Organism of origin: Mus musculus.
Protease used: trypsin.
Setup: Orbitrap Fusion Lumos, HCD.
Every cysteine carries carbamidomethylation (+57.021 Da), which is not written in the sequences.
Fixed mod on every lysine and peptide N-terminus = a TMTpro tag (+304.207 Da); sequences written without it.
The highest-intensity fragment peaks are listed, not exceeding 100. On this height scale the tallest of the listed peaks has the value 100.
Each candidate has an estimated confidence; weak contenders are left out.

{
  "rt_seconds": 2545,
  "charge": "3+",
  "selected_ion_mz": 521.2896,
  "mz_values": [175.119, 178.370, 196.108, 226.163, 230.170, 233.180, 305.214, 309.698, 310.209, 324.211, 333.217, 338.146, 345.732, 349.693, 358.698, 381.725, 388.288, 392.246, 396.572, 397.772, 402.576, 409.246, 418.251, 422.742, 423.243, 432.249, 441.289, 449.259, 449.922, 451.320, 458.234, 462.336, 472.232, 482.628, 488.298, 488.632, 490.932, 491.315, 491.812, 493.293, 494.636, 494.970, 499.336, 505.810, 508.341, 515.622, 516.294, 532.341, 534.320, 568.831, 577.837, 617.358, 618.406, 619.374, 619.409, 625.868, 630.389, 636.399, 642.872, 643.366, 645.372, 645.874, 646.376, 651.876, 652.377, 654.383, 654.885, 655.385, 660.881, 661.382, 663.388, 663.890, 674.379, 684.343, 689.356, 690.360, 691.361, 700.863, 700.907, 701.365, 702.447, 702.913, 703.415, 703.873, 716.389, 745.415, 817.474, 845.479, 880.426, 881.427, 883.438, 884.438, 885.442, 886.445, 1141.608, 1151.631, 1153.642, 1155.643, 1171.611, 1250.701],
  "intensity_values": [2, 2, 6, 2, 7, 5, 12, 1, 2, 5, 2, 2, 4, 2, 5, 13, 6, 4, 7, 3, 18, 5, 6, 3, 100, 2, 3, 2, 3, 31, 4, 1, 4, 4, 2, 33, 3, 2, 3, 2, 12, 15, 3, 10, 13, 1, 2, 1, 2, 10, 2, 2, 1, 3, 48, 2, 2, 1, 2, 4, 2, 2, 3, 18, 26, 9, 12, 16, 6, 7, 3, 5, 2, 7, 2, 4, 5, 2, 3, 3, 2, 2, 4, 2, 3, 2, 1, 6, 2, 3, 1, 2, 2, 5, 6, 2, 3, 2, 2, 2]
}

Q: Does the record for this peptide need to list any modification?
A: The answer is yes: phosphorylation on T5.

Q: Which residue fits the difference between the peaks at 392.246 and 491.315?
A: The step is 99.069; valine (V) has residue mass 99.068 and matches it.

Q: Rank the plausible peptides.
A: SVRDT(ph)PAK
Confidence in the match: 0.98

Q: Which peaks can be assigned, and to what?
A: y1++ 226.163 | whole tag 305.214 | y3++ 310.209 | b3++ 324.211 | b4++ 381.725 | b1 392.246 | b5-H3PO4++ 423.243 | y1 451.320 | b5++ 472.232 | precursor-H3PO4+++ 488.632 | b2 491.315 | y3 619.409 | b3-NH3 630.389 | y4-H3PO4 702.447 | b4-NH3 745.415 | y5-H3PO4 817.474 | b5-H3PO4 845.479

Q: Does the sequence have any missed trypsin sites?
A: 1 in total, after R3.

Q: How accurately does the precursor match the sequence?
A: The error is -3.3 ppm relative to the theoretical m/z of 521.2913.